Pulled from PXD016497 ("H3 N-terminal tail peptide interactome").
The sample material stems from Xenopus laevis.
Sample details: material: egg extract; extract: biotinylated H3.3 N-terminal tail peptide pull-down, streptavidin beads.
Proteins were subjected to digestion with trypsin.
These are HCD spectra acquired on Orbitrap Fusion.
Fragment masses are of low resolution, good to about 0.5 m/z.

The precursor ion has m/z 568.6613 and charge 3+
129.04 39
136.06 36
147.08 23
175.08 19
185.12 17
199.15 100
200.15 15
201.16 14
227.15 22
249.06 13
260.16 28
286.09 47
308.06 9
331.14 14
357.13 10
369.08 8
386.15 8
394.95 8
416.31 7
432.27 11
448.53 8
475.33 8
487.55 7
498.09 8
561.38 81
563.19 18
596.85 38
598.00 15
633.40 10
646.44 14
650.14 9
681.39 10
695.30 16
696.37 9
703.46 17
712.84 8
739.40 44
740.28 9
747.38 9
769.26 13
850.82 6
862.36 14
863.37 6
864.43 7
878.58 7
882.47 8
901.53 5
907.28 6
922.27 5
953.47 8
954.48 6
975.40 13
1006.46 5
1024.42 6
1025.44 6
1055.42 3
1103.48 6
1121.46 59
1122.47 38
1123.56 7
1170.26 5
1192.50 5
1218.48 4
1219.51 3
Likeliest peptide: LIADVAPAAIKEHDIK - 0.99
Elemental formula: C77H130N20O23 | Calculated monoisotopic mass: 1702.9618 Da | Neutral mass: 1702.962 Da | Order not shown by the fragments: A3-D4, V5-A6, K11-D14
Peaks accounted for: {"199.15": "a2", "561.38": "y10 2+", "1121.46": "y10", "739.40": "y14 2+", "129.04": "y1-H2O", "596.85": "y11 2+ or b12 2+", "1122.47": "y10 isotope", "260.16": "y2", "147.08": "y1", "227.15": "b2", "695.30": "y13-NH3 2+ or y13-H2O 2+", "646.44": "y12 2+", "769.26": "y6", "357.13": "y3-H2O", "953.47": "y8", "882.47": "y7", "864.43": "y7-H2O", "1024.42": "y9", "954.48": "y8 isotope", "1006.46": "y9-H2O"}